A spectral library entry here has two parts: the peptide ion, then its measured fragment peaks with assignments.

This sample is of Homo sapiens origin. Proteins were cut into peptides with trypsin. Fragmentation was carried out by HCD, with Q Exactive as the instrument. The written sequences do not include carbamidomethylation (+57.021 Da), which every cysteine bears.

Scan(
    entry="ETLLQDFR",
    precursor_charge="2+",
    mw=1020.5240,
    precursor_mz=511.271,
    mz=np.array([72.081, 84.045, 84.081, 86.097, 91.469, 92.017, 101.071, 102.055, 106.065, 110.072, 114.037, 115.021, 120.081, 129.102, 136.076, 140.070, 142.032, 158.081, 160.042, 167.081, 175.119, 178.053, 185.092, 187.144, 192.014, 192.999, 195.076, 199.179, 203.102, 210.004, 210.025, 213.087, 231.097, 242.150, 261.079, 271.063, 274.110, 280.165, 301.128, 302.105, 305.159, 308.158, 322.187, 324.134, 326.171, 333.090, 339.089, 357.175, 370.132, 385.130, 409.232, 437.214, 443.129, 461.140, 462.127, 479.151, 488.283, 493.165, 494.150, 548.247, 565.271, 661.327, 678.356, 791.437]),
    intensity=np.array([44, 66, 43, 999, 35, 34, 50, 55, 68, 41, 32, 69, 131, 26, 73, 107, 18, 39, 367, 28, 152, 69, 80, 63, 115, 55, 52, 55, 85, 18, 756, 172, 74, 27, 30, 31, 28, 70, 59, 159, 18, 80, 672, 41, 99, 29, 131, 17, 76, 18, 33, 156, 132, 138, 42, 87, 36, 55, 174, 89, 428, 31, 370, 183]),
    annotation=["", "Imm-E-H2O", "", "Imm-L/I", "", "", "Imm-Q", "a1", "", "", "", "", "Imm-F", "", "", "", "", "", "", "", "y1", "", "", "", "", "", "", "", "a2", "", "", "b2-H2O", "b2", "int(LQ)", "", "", "", "", "", "", "y2-NH3", "", "y2", "", "b3-H2O", "", "", "int(LQD)", "", "", "", "y3", "", "", "", "", "", "", "", "y4-NH3", "y4", "y5-NH3", "y5", "y6"]
)
Match probability: 99%

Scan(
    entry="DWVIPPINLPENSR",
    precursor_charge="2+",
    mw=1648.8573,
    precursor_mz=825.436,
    mz=np.array([120.080, 121.027, 126.054, 126.282, 126.291, 130.064, 138.054, 159.091, 167.033, 175.118, 183.148, 187.086, 197.044, 199.179, 204.085, 215.137, 227.174, 243.132, 245.112, 274.090, 274.117, 284.097, 284.128, 292.101, 302.111, 302.147, 340.257, 356.219, 357.175, 359.160, 361.196, 401.179, 422.240, 471.253, 476.223, 514.266, 520.279, 521.747, 535.321, 568.803, 602.284, 662.284, 715.372, 725.320, 773.309, 791.326, 829.410, 838.407, 902.348, 920.369, 941.494, 1039.545, 1067.435, 1118.591, 1119.577, 1136.598, 1164.465, 1181.479, 1249.682, 1292.508, 1293.492, 1310.517, 1348.740, 1423.605]),
    intensity=np.array([31, 30, 47, 14, 27, 16, 29, 17, 32, 64, 27, 14, 15, 275, 45, 43, 207, 65, 36, 110, 158, 23, 52, 17, 607, 15, 17, 13, 55, 15, 327, 375, 15, 17, 28, 14, 50, 18, 15, 688, 100, 117, 17, 37, 13, 106, 64, 16, 17, 173, 39, 149, 110, 31, 47, 999, 34, 186, 73, 38, 18, 166, 15, 169]),
    annotation=["", "", "", "", "", "", "", "Imm-W", "", "y1", "", "", "", "", "", "", "", "", "", "", "a2", "", "", "", "b2", "", "", "", "", "", "", "b3", "", "", "", "b4", "y9^2+", "", "int(PPINL)", "y10^2+", "y5", "", "y6", "", "", "", "y7", "", "", "", "", "y9", "", "y10-H2O", "y10-NH3", "y10", "", "", "y11", "", "", "", "y12", ""]
)
Match probability: 99%